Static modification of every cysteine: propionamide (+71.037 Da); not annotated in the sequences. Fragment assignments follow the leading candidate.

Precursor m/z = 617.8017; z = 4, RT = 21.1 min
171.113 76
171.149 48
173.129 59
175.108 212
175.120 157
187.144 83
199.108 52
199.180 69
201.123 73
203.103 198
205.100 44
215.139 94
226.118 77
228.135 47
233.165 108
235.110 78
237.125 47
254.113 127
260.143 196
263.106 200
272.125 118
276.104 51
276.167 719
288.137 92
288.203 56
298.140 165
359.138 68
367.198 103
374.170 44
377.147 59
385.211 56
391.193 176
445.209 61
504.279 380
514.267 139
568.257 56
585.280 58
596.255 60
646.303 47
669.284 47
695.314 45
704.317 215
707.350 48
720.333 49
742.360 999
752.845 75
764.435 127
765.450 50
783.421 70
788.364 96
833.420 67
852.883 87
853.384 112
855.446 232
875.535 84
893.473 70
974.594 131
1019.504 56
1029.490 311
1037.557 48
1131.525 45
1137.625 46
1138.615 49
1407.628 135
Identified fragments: [(175.12, "y1 +R"), (276.17, "y2 +T"), (391.19, "y3 +D"), (504.28, "y4 +I"), (764.44, "y6 +FI"), (893.47, "y7 +E"), (272.13, "b3 +(fo)-VSG"), (707.35, "b7"), (1131.53, "b11"), (1407.63, "b13 +FE"), (704.32, "b13²⁺"), (752.85, "b14²⁺ +P"), (788.36, "b15²⁺ +A"), (852.88, "b16²⁺ +E"), (374.17, "y3-NH3"), (254.11, "b3-H2O"), (695.31, "b13-H2O²⁺"), (298.14, "int(EPA)"), (445.21, "int(FEPA)"), (853.38, "b16²⁺ M+1")]
Rank 1: (fo)-VSGQGLHEGHTFEPAEFIIDTR
Conf.: tentative
Not ruled out: VS(fo)GQGLHEGHTFEPAEFIIDTR, speculative
These differ only in where the modification sits.
Protein: Filamin-A (FLNA, P21333); Residues: 2052-2073; Organism: Homo sapiens; Precursor neutral mass: 2467.178 Da

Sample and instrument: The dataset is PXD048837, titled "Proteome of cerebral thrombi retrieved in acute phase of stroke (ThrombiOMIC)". Organism(s): Homo sapiens. Sample details: material: cerebral thrombus; clinical group: acute ischemic stroke with large vessel occlusion; treatment: mechanical thrombectomy; extract: gel portion 130-40 kDa, in-gel tryptic digest. Protease: trypsin. Acquisition: HCD on Q Exactive.